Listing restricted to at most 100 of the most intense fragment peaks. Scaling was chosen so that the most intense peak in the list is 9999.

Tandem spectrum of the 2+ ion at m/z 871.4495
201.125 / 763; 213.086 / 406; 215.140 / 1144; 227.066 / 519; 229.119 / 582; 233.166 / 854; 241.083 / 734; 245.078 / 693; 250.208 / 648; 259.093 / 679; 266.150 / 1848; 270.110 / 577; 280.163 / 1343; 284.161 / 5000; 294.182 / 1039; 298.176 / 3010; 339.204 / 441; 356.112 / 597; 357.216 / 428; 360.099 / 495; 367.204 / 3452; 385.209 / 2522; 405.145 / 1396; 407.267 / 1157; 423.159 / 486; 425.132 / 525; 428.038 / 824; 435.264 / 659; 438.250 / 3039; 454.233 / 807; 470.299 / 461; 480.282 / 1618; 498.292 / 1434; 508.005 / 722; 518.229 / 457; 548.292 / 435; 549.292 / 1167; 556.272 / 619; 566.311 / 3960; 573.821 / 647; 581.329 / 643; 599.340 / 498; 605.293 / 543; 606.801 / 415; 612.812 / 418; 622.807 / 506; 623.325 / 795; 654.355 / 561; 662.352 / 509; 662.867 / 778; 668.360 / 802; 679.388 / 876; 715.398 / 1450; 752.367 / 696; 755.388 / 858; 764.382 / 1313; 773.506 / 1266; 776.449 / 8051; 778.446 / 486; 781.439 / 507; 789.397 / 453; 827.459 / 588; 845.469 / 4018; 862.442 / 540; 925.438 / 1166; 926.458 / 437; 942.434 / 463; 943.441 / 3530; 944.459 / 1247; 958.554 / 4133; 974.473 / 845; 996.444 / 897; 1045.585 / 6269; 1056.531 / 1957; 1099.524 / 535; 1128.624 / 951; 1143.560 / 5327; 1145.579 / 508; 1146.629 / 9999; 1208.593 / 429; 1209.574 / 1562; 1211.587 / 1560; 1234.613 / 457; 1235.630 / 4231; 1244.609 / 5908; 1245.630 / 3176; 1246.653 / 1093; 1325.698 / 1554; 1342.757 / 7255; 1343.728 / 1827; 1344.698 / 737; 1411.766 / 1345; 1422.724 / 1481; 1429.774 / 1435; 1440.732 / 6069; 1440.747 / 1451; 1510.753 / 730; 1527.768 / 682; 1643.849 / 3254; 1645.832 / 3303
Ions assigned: 438.250 [y4+] | 566.311 [y5+ +Q] | 679.388 [y6+ +I] | 776.449 [y7+ +P] | 943.441 [y8+ +S[Phospho]] | 1056.531 [y9+ +I] | 1143.560 [y10+ +S] | 1244.609 [y11+ +T] | 622.807 [y11++] | 1440.732 [y13+ +PV] | 1527.768 [y14+ +S] | 764.382 [y14++] | 215.140 [b2+ +LT] | 498.292 [b5+ +SPV] | 599.340 [b6+ +T] | 548.292 [y5-H2O+] | 549.292 [y5-NH3+] | 845.469 [y8-H3PO4+] | 925.438 [y8-H2O+] | 958.554 [y9-H3PO4+] | 1045.585 [y10-H3PO4+] | 1146.629 [y11-H3PO4+] | 573.821 [y11-H3PO4++] | 1342.757 [y13-H3PO4+] | 1422.724 [y13-H2O+] | 1429.774 [y14-H3PO4+] | 1510.753 [y14-NH3+] | 715.398 [y14-H3PO4++] | 755.388 [y14-H2O++] | 284.161 [b3-H2O+] | 480.282 [b5-H2O+] | 581.329 [b6-H2O+] | 668.360 [b7-H2O+] | 781.439 [b8-H2O+] | 470.299 [a5+] | 862.442 [parent-H2O++] | 201.125 [internal-VT] | 298.176 [internal-PVT] | 339.204 [internal-PIQ] | 385.209 [internal-TSPV]
Plausible peptides:
  LTSPVTSIS[Phospho]PIQASEK[Label:2H(4)]: 0.99
Elemental formula: C72H121[2H]4N18O29P | Precursor mass error: -0.2 ppm | Cleavages seen: 10 of 15 | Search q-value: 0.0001 | Species: Homo sapiens | Measured neutral mass: 1740.884 Da | Order taken from the database: L1-T2, P4-V5, A13-K16

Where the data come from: Material from Homo sapiens was analysed. enzyme=trypsin. Acquired on Q Exactive HF-X. These are deconvoluted peaks, so an ion of higher charge, the precursor included, can appear at its 1+ m/z.